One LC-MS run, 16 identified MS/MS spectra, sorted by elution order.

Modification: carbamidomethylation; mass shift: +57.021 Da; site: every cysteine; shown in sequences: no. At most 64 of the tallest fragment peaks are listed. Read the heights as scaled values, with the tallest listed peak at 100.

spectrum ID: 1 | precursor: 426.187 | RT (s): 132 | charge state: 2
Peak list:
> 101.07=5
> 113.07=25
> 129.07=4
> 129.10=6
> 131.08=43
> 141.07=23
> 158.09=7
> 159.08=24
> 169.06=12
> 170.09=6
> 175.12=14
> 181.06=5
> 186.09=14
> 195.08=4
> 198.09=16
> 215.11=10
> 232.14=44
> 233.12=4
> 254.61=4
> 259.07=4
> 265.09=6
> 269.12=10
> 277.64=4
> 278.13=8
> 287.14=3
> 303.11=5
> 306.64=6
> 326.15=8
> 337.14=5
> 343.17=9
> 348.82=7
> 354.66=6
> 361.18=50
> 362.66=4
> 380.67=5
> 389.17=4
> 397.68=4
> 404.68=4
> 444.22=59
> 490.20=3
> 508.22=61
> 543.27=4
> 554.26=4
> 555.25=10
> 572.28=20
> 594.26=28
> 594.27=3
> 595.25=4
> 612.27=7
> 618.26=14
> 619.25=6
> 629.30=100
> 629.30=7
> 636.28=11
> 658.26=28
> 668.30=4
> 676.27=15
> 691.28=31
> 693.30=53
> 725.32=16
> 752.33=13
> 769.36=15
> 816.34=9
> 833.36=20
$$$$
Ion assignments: 175.12 -> y1 +R, 232.14 -> y2 +G, 361.18 -> y3 +E, 508.22 -> y4 +M(ox), 254.61 -> y4^2, 636.28 -> y5 +Q, 693.30 -> y6 +G, 397.68 -> y7^2 +T, 159.08 -> b2 +GT, 158.09 -> y1-17, 215.11 -> y2-17, 343.17 -> y3-18, 444.22 -> y4-64, 490.20 -> y4-18, 572.28 -> y5-64, 618.26 -> y5-18, 619.25 -> y5-17, 629.30 -> y6-64, 676.27 -> y6-17, 389.17 -> y7-17^2, 141.07 -> b2-18, 198.09 -> b3-18, 326.15 -> b4-18, 131.08 -> a2, 186.09 -> internal-GQ, 101.07 -> immonium Q
Proposed peptide: GTGQM(ox)EGR
Estimated confidence: firm
Other possibilities: none in contention
Monoisotopic mass: 850.3603 Da | Backbone bonds with an ion: 7 of 7 | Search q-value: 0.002

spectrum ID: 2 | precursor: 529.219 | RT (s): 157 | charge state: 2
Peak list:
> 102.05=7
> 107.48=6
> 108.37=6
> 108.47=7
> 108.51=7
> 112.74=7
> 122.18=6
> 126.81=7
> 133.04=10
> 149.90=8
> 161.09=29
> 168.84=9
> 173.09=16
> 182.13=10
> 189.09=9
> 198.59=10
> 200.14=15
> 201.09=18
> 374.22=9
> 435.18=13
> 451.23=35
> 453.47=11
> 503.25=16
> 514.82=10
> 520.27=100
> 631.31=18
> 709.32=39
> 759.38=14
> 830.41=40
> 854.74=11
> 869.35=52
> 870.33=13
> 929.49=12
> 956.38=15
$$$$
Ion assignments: 709.32 -> y6, 869.35 -> y7 +C, 435.18 -> y7^2, 956.38 -> y8 +S, 189.09 -> b2 +TS, 161.09 -> a2, 133.04 -> immonium C(cam)
Proposed peptide: TSCDQSTMK
Estimated confidence: good
Other possibilities: none in contention
Monoisotopic mass: 1056.4216 Da | Backbone bonds with an ion: 3 of 8 | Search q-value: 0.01

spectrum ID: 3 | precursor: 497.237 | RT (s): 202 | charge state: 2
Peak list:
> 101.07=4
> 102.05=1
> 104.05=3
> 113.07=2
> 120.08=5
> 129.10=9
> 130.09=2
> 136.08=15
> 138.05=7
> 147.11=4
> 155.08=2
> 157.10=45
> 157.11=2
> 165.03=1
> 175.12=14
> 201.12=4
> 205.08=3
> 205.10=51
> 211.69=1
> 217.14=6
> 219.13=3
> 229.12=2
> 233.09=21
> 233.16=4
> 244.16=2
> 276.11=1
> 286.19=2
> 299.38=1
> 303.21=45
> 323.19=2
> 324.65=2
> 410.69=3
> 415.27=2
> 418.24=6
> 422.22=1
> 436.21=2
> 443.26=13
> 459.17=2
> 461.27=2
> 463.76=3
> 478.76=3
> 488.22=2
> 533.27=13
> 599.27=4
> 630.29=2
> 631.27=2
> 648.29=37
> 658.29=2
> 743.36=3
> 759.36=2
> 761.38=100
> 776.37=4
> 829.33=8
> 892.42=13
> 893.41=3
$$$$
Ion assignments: 175.12 -> y1 +R, 303.21 -> y2 +K, 418.24 -> y3 +D, 533.27 -> y4 +D, 648.29 -> y5 +D, 324.65 -> y5^2, 761.38 -> y6 +L, 892.42 -> y7 +M, 233.09 -> b2 +TM, 286.19 -> y2-17, 743.36 -> y6-18, 205.10 -> a2, 201.12 -> internal-LD-28, 229.12 -> internal-LD, 459.17 -> internal-LDDD, 104.05 -> immonium M
Proposed peptide: TMLDDDKR
Estimated confidence: firm
Other possibilities: none in contention
Monoisotopic mass: 992.4597 Da | Backbone bonds with an ion: 7 of 7 | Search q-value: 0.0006

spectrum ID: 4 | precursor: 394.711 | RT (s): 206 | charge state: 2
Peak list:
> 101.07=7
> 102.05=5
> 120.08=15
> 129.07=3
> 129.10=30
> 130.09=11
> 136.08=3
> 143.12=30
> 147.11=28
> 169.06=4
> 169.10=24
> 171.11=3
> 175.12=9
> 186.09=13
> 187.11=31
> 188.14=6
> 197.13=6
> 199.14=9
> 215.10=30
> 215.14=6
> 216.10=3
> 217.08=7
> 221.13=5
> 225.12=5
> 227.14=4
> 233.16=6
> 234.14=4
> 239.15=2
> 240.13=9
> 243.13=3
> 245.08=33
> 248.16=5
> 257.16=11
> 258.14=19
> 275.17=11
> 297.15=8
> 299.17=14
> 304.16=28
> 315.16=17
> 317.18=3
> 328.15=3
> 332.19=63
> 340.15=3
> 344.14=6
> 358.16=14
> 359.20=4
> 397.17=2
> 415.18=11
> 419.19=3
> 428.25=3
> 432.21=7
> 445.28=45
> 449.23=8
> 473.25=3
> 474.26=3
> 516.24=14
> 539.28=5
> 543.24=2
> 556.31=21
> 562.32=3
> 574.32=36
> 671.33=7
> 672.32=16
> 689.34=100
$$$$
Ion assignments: 147.11 -> y1 +K, 275.17 -> y2 +Q, 332.19 -> y3 +G, 445.28 -> y4 +L, 574.32 -> y5 +E, 689.34 -> y6 +D, 215.10 -> b2 +VD, 344.14 -> b3 +E, 129.10 -> y1-18, 130.09 -> y1-17, 257.16 -> y2-18, 258.14 -> y2-17, 315.16 -> y3-17, 556.31 -> y5-18, 671.33 -> y6-18, 672.32 -> y6-17, 187.11 -> a2, 143.12 -> internal-LG-28, 171.11 -> internal-LG, 186.09 -> internal-GQ, 215.14 -> internal-EL-28, 217.08 -> internal-DE-28, 225.12 -> internal-EL-18, 243.13 -> internal-EL, 245.08 -> internal-DE, 299.17 -> internal-LGQ, 340.15 -> internal-DEL-18, 358.16 -> internal-DEL, 415.18 -> internal-DELG, 101.07 -> immonium Q, 102.05 -> immonium E, 216.10 -> b2 iso1
Proposed peptide: VDELGQK
Estimated confidence: firm
Other possibilities: none in contention
Monoisotopic mass: 787.4076 Da | Backbone bonds with an ion: 6 of 6 | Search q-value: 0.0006

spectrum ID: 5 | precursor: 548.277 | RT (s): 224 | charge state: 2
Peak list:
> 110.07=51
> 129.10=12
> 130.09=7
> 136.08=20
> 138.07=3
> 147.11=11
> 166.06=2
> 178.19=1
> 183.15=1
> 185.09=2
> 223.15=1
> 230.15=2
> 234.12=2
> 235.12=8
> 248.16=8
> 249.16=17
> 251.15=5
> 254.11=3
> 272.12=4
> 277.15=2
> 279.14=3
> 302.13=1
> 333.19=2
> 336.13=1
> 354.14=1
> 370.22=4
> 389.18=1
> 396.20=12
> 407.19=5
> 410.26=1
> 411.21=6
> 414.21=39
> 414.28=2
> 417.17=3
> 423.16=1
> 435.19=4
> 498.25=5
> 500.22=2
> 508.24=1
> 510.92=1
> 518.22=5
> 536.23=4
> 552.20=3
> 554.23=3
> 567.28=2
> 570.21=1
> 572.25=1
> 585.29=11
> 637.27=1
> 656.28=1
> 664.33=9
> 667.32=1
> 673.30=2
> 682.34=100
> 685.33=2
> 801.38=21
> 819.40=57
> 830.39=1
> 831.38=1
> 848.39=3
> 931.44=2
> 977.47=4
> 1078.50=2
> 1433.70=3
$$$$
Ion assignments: 147.11 -> y1 +K, 248.16 -> y2 +T, 498.25 -> y4 +SY, 585.29 -> y5 +S, 682.34 -> y6 +P, 819.40 -> y7 +H, 277.15 -> b2 +YL, 414.21 -> b3 +H, 685.33 -> b6 +PSS, 848.39 -> b7 +Y, 129.10 -> y1-18, 130.09 -> y1-17, 230.15 -> y2-18, 567.28 -> y5-18, 664.33 -> y6-18, 801.38 -> y7-18, 396.20 -> b3-18, 667.32 -> b6-18, 249.16 -> a2, 185.09 -> internal-PS, 223.15 -> internal-LH-28, 235.12 -> internal-HP, 251.15 -> internal-LH, 254.11 -> internal-PSS-18, 272.12 -> internal-PSS, 435.19 -> internal-PSSY, 536.23 -> internal-PSSYT, 110.07 -> immonium H, 136.08 -> immonium Y
Proposed peptide: YLHPSSYTK
Estimated confidence: firm
Other possibilities: none in contention
Monoisotopic mass: 1094.5397 Da | Backbone bonds with an ion: 7 of 8 | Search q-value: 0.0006

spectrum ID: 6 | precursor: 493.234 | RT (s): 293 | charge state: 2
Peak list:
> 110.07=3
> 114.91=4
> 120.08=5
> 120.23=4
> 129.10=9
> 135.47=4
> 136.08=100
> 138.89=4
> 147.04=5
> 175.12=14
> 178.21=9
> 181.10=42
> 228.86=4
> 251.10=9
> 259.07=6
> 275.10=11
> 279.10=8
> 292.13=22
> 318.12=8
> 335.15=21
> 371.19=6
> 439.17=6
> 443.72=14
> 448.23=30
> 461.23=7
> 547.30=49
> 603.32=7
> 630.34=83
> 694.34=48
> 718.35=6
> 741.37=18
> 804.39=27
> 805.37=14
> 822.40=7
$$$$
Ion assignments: 175.12 -> y1 +R, 335.15 -> y2 +C, 448.23 -> y3 +I, 547.30 -> y4 +V, 694.34 -> y5 +M(ox), 822.40 -> y6 +Q, 292.13 -> b2 +YQ, 439.17 -> b3 +M(ox), 318.12 -> y2-17, 630.34 -> y5-64, 805.37 -> y6-17, 275.10 -> b2-17, 461.23 -> p-64^2, 136.08 -> immonium Y
Proposed peptide: YQM(ox)VICR
Estimated confidence: good
Other possibilities: YQM(ox)VLCR (speculative)
Monoisotopic mass: 984.4521 Da | Backbone bonds with an ion: 6 of 6 | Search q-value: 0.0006

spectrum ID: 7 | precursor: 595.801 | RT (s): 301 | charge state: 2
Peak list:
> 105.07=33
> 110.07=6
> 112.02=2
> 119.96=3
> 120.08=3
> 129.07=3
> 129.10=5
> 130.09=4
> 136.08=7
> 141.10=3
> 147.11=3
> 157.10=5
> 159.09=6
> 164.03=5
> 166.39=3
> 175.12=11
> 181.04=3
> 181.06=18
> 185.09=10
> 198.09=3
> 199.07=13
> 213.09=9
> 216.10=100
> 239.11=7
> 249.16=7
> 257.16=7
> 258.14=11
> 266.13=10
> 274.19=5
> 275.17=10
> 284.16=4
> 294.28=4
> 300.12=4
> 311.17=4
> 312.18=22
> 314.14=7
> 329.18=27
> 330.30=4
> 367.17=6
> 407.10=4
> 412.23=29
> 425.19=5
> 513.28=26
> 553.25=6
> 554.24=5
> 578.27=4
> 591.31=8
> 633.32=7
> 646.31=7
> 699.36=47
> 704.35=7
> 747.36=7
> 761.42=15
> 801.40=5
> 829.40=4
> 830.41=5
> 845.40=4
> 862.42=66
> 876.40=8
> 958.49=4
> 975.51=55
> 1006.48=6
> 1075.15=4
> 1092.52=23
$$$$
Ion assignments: 147.11 -> y1 +K, 275.17 -> y2 +Q, 412.23 -> y3 +H, 513.28 -> y4 +T, 699.36 -> y5 +W, 862.42 -> y6 +Y, 975.51 -> y7 +L, 216.10 -> b2 +SQ, 329.18 -> b3 +L, 129.10 -> y1-18, 130.09 -> y1-17, 257.16 -> y2-18, 258.14 -> y2-17, 845.40 -> y6-17, 958.49 -> y7-17, 198.09 -> b2-18, 199.07 -> b2-17, 311.17 -> b3-18, 239.11 -> internal-TH, 266.13 -> internal-HQ, 367.17 -> internal-THQ, 425.19 -> internal-WTH, 553.25 -> internal-WTHQ, 110.07 -> immonium H, 136.08 -> immonium Y, 159.09 -> immonium W
Proposed peptide: SQLYWTHQK
Estimated confidence: firm
Other possibilities: none in contention
Monoisotopic mass: 1189.5880 Da | Backbone bonds with an ion: 7 of 8 | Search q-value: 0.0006

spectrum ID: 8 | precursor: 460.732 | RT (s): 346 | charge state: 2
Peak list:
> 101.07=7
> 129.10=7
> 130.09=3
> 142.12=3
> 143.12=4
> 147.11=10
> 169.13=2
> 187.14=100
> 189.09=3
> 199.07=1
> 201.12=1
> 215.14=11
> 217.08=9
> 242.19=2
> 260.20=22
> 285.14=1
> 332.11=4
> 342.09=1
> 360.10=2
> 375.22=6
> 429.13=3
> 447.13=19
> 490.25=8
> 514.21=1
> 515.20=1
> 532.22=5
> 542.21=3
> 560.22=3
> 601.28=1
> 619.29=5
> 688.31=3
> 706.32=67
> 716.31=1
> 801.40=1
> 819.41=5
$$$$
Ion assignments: 147.11 -> y1 +K, 260.20 -> y2 +L, 375.22 -> y3 +D, 490.25 -> y4 +D, 619.29 -> y5 +E, 706.32 -> y6 +S, 819.41 -> y7 +L, 215.14 -> b2 +TL, 129.10 -> y1-18, 130.09 -> y1-17, 242.19 -> y2-18, 601.28 -> y5-18, 688.31 -> y6-18, 801.40 -> y7-18, 187.14 -> a2, 189.09 -> internal-SE-28, 199.07 -> internal-SE-18, 201.12 -> internal-LS, 217.08 -> internal-SE, 332.11 -> internal-SED, 342.09 -> internal-EDD-18, 360.10 -> internal-EDD, 447.13 -> internal-SEDD
Proposed peptide: TLSEDDLK
Estimated confidence: firm
Other possibilities: none in contention
Monoisotopic mass: 919.4498 Da | Backbone bonds with an ion: 7 of 7 | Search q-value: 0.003

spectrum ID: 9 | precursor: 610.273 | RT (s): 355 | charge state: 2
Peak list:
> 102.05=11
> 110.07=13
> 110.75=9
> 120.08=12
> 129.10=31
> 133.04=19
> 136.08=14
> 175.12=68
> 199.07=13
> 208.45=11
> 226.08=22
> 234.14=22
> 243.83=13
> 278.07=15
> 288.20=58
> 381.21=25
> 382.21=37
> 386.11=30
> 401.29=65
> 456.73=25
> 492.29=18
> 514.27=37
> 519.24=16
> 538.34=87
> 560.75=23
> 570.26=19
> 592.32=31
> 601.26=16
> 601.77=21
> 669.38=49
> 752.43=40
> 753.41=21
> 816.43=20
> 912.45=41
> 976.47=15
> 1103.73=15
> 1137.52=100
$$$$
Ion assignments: 175.12 -> y1 +R, 288.20 -> y2 +L, 401.29 -> y3 +L, 538.34 -> y4 +H, 669.38 -> y5 +M, 816.43 -> y6 +M(ox), 976.47 -> y7 +C, 752.43 -> y6-64, 912.45 -> y7-64, 226.08 -> b2-18, 386.11 -> b3-18, 102.05 -> a1, 601.26 -> p-18^2, 110.07 -> immonium H, 133.04 -> immonium C(cam)
Proposed peptide: ENCM(ox)MHLLR
Estimated confidence: firm
Other possibilities: none in contention
Monoisotopic mass: 1218.5308 Da | Backbone bonds with an ion: 7 of 8 | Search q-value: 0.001

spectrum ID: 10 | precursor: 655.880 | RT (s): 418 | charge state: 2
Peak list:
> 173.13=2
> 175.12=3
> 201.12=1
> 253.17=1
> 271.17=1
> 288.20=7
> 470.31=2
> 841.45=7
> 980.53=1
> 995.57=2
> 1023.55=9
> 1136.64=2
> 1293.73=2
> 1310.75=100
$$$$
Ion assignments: 175.12 -> y1 +R, 288.20 -> y2 +L, 841.45 -> y8, 201.12 -> b2 +SL, 470.31 -> b4 +LR, 1023.55 -> b10, 1136.64 -> b11 +L, 271.17 -> y2-17, 980.53 -> y9-17, 173.13 -> a2, 995.57 -> a10, 1310.75 -> p
Proposed peptide: SLLRPGQAAELR
Estimated confidence: good
Other possibilities: none in contention
Monoisotopic mass: 1309.7466 Da | Backbone bonds with an ion: 4 of 11 | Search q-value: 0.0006

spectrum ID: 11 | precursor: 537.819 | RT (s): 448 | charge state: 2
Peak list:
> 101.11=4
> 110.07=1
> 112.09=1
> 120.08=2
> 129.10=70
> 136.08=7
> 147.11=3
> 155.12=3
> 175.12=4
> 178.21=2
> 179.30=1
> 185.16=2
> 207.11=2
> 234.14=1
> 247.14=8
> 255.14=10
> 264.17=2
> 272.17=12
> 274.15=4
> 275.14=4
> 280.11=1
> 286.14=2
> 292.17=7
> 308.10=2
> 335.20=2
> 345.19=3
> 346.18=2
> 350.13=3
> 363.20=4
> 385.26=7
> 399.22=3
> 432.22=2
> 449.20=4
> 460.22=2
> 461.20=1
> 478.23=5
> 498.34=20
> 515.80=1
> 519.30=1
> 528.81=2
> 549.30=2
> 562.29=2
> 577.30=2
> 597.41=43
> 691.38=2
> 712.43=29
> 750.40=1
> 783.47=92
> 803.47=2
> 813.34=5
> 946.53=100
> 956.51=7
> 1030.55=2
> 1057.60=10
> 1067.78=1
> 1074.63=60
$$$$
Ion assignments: 175.12 -> y1 +R, 272.17 -> y2 +P, 385.26 -> y3 +I, 498.34 -> y4 +I, 597.41 -> y5 +V, 712.43 -> y6 +D, 783.47 -> y7 +A, 946.53 -> y8 +Y, 292.17 -> b2 +KY, 363.20 -> b3 +A, 478.23 -> b4 +D, 577.30 -> b5 +V, 803.47 -> b7 +II, 255.14 -> y2-17, 274.15 -> b2-18, 275.14 -> b2-17, 345.19 -> b3-18, 346.18 -> b3-17, 460.22 -> b4-18, 461.20 -> b4-17, 101.11 -> a1, 264.17 -> a2, 335.20 -> a3, 549.30 -> a5, 528.81 -> p-18^2, 1074.63 -> p, 286.14 -> internal-ADV, 350.13 -> internal-YAD, 399.22 -> internal-ADVI, 449.20 -> internal-YADV, 112.09 -> immonium R-17, 136.08 -> immonium Y
Proposed peptide: KYADVIIPR
Estimated confidence: firm
Other possibilities: none in contention
Monoisotopic mass: 1073.6233 Da | Backbone bonds with an ion: 8 of 8 | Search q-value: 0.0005

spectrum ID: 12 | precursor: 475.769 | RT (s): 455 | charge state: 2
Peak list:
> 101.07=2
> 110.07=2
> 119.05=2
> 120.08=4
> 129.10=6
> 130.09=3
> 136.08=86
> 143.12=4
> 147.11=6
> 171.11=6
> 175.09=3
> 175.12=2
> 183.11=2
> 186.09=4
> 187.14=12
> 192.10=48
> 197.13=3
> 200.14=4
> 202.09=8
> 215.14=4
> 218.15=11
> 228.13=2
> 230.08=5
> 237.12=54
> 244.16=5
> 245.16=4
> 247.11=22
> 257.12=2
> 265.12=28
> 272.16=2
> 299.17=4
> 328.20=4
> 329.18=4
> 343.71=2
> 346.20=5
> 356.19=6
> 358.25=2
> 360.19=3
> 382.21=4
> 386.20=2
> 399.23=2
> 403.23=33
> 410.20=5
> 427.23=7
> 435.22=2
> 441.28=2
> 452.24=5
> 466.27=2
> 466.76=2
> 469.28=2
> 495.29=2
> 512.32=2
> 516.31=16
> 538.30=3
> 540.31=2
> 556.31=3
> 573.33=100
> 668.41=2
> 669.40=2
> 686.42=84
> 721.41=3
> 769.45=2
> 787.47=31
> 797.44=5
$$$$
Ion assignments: 147.11 -> y1 +K, 218.15 -> y2 +A, 346.20 -> y3 +Q, 403.23 -> y4 +G, 516.31 -> y5 +L, 573.33 -> y6 +G, 686.42 -> y7 +I, 343.71 -> y7^2, 787.47 -> y8 +T, 265.12 -> b2 +YT, 435.22 -> b4 +IG, 129.10 -> y1-18, 130.09 -> y1-17, 200.14 -> y2-18, 328.20 -> y3-18, 329.18 -> y3-17, 386.20 -> y4-17, 556.31 -> y6-17, 669.40 -> y7-17, 769.45 -> y8-18, 247.11 -> b2-18, 360.19 -> b3-18, 237.12 -> a2, 466.76 -> p-18^2, 143.12 -> internal-IG-28, 171.11 -> internal-IG, 186.09 -> internal-GQ, 187.14 -> internal-TI-28, 197.13 -> internal-TI-18, 215.14 -> internal-TI, 228.13 -> internal-GLG, 257.12 -> internal-GQA, 272.16 -> internal-TIG, 299.17 -> internal-LGQ, 356.19 -> internal-GLGQ, 101.07 -> immonium Q, 136.08 -> immonium Y
Proposed peptide: YTIGLGQAK
Estimated confidence: firm
Other possibilities: none in contention
Monoisotopic mass: 949.5233 Da | Backbone bonds with an ion: 8 of 8 | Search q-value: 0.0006

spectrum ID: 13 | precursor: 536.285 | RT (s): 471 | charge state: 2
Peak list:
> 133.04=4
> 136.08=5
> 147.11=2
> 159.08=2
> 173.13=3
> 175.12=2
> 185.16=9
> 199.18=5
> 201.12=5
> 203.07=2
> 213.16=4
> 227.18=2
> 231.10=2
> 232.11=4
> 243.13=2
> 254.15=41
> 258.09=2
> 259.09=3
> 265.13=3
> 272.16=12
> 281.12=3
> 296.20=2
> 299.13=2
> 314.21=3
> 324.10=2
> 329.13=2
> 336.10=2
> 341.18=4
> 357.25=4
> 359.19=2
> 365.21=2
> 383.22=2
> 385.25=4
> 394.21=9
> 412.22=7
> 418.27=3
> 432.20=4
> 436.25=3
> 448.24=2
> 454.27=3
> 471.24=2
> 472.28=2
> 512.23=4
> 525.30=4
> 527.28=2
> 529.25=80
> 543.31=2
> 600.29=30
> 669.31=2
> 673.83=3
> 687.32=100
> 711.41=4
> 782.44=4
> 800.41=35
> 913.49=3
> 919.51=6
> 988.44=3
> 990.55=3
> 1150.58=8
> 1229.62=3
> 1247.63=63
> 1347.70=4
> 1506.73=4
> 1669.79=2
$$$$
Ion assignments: 175.12 -> y1 +R, 432.20 -> y3 +PC, 529.25 -> y4 +P, 600.29 -> y5 +A, 687.32 -> y6 +S, 800.41 -> y7 +L, 913.49 -> y8 +L, 159.08 -> b2 +AS, 272.16 -> b3 +L, 385.25 -> b4 +L, 472.28 -> b5 +S, 543.31 -> b6 +A, 512.23 -> y4-17, 669.31 -> y6-18, 448.24 -> y8-18^2, 254.15 -> b3-18, 454.27 -> b5-18, 525.30 -> b6-18, 357.25 -> a4, 527.28 -> p-18^2, 173.13 -> internal-SL-28, 199.18 -> internal-LL-28, 201.12 -> internal-SL, 227.18 -> internal-LL, 258.09 -> internal-PC, 296.20 -> internal-SLL-18, 314.21 -> internal-SLL, 133.04 -> immonium C(cam)
Proposed peptide: ASLLSAPPCR
Estimated confidence: firm
Other possibilities: none in contention
Monoisotopic mass: 1070.5543 Da | Backbone bonds with an ion: 7 of 9 | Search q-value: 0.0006

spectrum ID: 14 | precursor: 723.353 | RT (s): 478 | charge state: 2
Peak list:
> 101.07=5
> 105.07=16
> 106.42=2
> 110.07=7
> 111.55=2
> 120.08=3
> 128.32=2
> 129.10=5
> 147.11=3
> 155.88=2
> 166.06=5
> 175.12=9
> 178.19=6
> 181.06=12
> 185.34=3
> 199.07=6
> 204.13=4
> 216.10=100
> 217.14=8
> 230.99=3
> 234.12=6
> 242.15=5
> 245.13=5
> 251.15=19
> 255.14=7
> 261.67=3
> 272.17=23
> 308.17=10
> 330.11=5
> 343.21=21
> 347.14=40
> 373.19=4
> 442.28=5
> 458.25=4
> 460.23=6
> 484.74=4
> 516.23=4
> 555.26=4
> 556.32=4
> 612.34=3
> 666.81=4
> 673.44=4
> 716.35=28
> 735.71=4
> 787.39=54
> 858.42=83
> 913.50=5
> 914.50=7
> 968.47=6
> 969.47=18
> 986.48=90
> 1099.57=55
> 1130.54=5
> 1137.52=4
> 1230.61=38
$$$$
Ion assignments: 175.12 -> y1 +R, 272.17 -> y2 +P, 343.21 -> y3 +A, 442.28 -> y4 +V, 556.32 -> y5 +N, 716.35 -> y6 +C, 787.39 -> y7 +A, 858.42 -> y8 +A, 986.48 -> y9 +Q, 1099.57 -> y10 +L, 1230.61 -> y11 +M, 216.10 -> b2 +SQ, 347.14 -> b3 +M, 460.23 -> b4 +L, 255.14 -> y2-17, 969.47 -> y9-17, 199.07 -> b2-17, 330.11 -> b3-17, 217.14 -> internal-ML-28, 242.15 -> internal-LQ, 245.13 -> internal-ML, 373.19 -> internal-QML, 101.07 -> immonium Q
Proposed peptide: SQMLQAACNVAPR
Estimated confidence: firm
Other possibilities: none in contention
Monoisotopic mass: 1444.6915 Da | Backbone bonds with an ion: 11 of 12 | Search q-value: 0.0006

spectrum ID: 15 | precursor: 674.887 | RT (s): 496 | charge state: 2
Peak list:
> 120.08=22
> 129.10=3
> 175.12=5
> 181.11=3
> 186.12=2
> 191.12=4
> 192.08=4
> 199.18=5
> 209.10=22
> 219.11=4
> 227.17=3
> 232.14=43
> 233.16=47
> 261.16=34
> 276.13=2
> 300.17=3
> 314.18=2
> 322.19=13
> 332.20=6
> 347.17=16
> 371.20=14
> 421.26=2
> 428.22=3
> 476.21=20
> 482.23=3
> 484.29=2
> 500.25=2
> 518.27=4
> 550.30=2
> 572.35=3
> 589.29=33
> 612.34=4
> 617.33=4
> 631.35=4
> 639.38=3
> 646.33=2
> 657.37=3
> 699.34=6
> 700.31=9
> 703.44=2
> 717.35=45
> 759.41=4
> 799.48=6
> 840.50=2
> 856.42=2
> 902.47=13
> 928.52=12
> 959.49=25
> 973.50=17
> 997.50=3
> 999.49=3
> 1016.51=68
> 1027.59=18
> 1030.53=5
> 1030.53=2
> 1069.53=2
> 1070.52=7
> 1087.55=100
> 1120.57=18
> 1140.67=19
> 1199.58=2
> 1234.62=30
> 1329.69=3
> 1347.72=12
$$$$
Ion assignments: 175.12 -> y1 +R, 572.35 -> y5, 799.48 -> y7 +VQ, 928.52 -> y8 +E, 1027.59 -> y9 +V, 1140.67 -> y10 +L, 209.10 -> b2 +AH, 322.19 -> b3 +L, 421.26 -> b4 +V, 550.30 -> b5 +E, 631.35 -> b6-18, 759.41 -> b7-18, 181.11 -> a2
Proposed peptide: AHLVEVQGLQVR
Estimated confidence: good
Other possibilities: none in contention
Monoisotopic mass: 1347.7623 Da | Backbone bonds with an ion: 6 of 11 | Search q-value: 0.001

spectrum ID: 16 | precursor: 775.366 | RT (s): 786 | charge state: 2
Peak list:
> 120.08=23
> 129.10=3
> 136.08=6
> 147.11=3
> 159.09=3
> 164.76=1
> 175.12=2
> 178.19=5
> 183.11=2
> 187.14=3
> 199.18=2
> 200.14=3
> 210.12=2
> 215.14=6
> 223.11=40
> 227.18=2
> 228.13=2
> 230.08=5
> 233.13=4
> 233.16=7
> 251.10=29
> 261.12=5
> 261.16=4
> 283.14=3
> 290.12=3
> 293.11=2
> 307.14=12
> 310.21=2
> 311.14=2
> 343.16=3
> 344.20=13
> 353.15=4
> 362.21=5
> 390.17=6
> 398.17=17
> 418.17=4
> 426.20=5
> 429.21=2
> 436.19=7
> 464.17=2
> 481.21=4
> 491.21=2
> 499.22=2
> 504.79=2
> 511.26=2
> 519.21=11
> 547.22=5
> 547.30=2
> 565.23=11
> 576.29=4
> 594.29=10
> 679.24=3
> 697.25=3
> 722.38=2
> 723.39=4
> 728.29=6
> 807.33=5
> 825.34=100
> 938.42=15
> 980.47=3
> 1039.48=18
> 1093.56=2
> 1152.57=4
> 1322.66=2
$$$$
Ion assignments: 147.11 -> y1 +K, 307.14 -> y2 +C, 436.19 -> y3 +E, 565.23 -> y4 +E, 728.29 -> y5 +Y, 825.34 -> y6 +P, 938.42 -> y7 +I, 1039.48 -> y8 +T, 1152.57 -> y9 +L, 251.10 -> b2 +SY, 398.17 -> b3 +F, 511.26 -> b4 +L, 129.10 -> y1-18, 290.12 -> y2-17, 418.17 -> y3-18, 547.22 -> y4-18, 807.33 -> y6-18, 594.29 -> b5-18, 223.11 -> a2, 187.14 -> internal-LT-28, 215.14 -> internal-LT, 233.13 -> internal-PY-28, 233.16 -> internal-FL-28, 261.12 -> internal-PY, 261.16 -> internal-FL, 293.11 -> internal-YE, 344.20 -> internal-FLT-18, 362.21 -> internal-FLT, 390.17 -> internal-PYE, 519.21 -> internal-PYEE, 679.24 -> internal-PYEEC, 120.08 -> immonium F, 136.08 -> immonium Y
Proposed peptide: SYFLTIPYEECK
Estimated confidence: firm
Other possibilities: none in contention
Monoisotopic mass: 1548.7170 Da | Backbone bonds with an ion: 10 of 11 | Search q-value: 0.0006

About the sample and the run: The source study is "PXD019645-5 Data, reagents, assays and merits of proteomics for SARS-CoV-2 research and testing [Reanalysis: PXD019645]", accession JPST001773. Digestion was done with trypsin. For these measurements the instrument was Orbitrap Fusion Lumos.